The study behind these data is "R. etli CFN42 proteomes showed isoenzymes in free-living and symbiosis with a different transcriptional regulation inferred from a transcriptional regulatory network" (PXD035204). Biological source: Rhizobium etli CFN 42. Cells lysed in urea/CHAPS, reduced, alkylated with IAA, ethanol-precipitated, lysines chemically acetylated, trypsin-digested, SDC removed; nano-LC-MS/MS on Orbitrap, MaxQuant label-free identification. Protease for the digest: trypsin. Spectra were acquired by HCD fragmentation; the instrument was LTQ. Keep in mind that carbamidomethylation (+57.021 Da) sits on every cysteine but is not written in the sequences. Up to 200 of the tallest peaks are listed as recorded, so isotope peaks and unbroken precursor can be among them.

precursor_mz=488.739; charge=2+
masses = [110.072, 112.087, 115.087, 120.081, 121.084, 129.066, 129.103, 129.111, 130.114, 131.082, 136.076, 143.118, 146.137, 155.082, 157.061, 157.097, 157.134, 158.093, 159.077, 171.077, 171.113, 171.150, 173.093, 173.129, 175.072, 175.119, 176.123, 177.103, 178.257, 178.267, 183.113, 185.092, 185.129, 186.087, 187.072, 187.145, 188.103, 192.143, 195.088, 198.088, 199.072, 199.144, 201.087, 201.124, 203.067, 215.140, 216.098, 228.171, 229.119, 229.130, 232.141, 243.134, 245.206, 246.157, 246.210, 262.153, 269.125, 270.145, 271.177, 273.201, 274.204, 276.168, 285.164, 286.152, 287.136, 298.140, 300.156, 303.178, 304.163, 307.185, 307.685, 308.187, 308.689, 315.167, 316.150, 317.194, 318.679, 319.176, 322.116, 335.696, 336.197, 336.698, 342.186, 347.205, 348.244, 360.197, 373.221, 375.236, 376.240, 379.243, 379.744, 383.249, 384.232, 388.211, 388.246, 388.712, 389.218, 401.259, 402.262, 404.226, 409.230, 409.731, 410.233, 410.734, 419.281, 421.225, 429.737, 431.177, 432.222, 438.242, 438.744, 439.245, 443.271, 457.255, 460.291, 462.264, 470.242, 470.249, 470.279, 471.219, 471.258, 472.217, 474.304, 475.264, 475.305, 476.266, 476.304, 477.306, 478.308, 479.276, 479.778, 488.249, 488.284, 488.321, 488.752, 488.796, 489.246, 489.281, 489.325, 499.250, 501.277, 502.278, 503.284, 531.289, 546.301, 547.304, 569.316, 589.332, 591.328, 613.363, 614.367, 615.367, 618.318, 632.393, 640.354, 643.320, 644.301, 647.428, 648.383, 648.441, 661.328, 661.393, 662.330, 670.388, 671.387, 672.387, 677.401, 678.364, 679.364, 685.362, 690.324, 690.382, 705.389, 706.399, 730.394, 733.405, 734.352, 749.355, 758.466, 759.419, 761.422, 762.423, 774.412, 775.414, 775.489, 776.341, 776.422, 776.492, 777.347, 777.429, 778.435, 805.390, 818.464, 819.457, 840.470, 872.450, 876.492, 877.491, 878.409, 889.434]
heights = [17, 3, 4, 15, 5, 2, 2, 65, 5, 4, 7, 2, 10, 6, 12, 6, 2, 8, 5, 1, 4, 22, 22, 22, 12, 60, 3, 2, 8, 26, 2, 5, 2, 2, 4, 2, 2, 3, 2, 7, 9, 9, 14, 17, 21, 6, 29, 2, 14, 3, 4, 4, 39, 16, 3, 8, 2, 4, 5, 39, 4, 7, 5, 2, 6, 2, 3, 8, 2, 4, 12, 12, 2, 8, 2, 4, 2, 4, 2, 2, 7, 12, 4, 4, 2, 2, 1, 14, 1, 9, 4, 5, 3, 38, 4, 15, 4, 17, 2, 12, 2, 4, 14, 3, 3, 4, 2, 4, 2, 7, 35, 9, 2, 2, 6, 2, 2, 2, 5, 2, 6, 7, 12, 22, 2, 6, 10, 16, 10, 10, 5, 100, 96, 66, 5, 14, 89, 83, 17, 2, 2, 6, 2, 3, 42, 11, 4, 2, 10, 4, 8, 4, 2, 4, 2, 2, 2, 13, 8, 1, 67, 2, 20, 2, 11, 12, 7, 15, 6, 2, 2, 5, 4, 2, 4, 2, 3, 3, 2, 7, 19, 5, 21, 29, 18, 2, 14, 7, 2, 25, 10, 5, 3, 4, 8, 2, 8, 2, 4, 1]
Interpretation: SDLDAATQR
Estimated probability: 99%
PTMs: none; Share of listed intensity explained: 16%; Bonds covered: 8 of 8; Protein: ATP synthase subunit alpha (atpA, Q2K3G8); Specificity: one end was not made by the enzyme; Order not fixed by the main ion series: none
Ion assignments: 175.119: y1 | 303.178: y2 | 404.226: y3 | 475.264: y4 | 546.301: y5 | 661.328: y6 | 774.412: y7 | 889.434: y8 | 203.067: b2 | 316.150: b3 | 431.177: b4 | 158.093: y1-NH3 | 286.152: y2-NH3 | 457.255: y4-H2O | 229.130: y4-H2O^2 | 643.320: y6-H2O | 644.301: y6-NH3 | 298.140: b3-H2O | 175.072: a2 | 300.156: internal LDA | 112.087: imm(R-NH3) | 176.123: y1 M+1 | 476.266: y4 M+1 | 547.304: y5 M+1 | 662.330: y6 M+1